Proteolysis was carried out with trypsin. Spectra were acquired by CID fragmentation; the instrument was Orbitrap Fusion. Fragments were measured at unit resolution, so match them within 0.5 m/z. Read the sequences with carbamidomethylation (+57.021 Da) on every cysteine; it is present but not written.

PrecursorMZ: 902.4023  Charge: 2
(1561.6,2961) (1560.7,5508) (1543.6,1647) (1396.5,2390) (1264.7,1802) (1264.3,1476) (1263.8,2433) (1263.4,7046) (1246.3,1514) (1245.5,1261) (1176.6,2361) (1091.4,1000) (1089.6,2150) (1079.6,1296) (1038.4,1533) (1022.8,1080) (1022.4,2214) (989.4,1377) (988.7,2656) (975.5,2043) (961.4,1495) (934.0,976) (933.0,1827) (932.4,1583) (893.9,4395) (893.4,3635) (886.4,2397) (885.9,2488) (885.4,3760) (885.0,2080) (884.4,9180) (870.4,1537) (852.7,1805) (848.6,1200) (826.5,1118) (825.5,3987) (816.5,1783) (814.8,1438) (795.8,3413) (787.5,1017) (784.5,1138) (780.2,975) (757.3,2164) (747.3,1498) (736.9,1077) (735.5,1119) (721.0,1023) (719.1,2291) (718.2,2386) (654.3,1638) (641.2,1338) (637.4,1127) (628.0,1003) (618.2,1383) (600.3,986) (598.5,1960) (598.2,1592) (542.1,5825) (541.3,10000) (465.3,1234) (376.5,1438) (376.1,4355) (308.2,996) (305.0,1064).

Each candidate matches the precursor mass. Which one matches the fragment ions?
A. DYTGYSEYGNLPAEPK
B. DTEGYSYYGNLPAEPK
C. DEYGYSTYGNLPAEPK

Answer: C
Matched ions (b and y): 8 for A, 7 for B and 13 for C.

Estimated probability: 0.99
Labelled peaks: y5 at 541.3, b11 at 1263.4, b14 at 1560.7, parent-H2O²⁺ at 893.9, y8 at 825.5, b14+i at 1561.6, y13 at 1396.5, y11 at 1176.6, y10 at 1089.6, b7 at 816.5, b14-NH3 at 1543.6, y6 at 654.3, b8-H2O at 961.4, b11-H2O at 1245.5, b4 at 465.3, y6-NH3 at 637.4, y8+i at 826.5, a5 at 600.3